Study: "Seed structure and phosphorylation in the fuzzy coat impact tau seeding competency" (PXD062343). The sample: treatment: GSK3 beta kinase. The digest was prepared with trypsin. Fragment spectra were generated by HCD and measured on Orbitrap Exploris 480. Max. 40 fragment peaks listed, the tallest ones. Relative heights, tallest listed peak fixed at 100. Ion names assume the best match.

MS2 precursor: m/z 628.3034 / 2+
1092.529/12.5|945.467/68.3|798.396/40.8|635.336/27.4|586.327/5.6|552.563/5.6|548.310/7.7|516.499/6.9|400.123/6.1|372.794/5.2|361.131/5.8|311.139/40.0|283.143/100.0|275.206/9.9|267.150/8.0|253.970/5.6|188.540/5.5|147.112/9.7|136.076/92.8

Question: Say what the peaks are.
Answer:
147.112: y1 +K
275.206: y2 +K
548.310: y5 +SGE
635.336: y6 +S
798.396: y7 +Y
945.467: y8 +F
1092.529: y9 +F
311.139: b2 +YF
283.143: a2
136.076: Y immonium

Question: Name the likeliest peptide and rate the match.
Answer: YFFYSSGEKK, probability 0.99

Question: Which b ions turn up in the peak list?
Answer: b2.

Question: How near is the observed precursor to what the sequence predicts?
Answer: The m/z should be 628.3033 in theory, so the error is +0.1 ppm.

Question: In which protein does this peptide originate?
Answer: Glycogen synthase kinase-3 beta (GSK3B, P49841), residues 114 to 123 (other genes whose proteins hold it: 1).

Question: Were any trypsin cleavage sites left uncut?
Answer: 1; cleavage was missed after K9.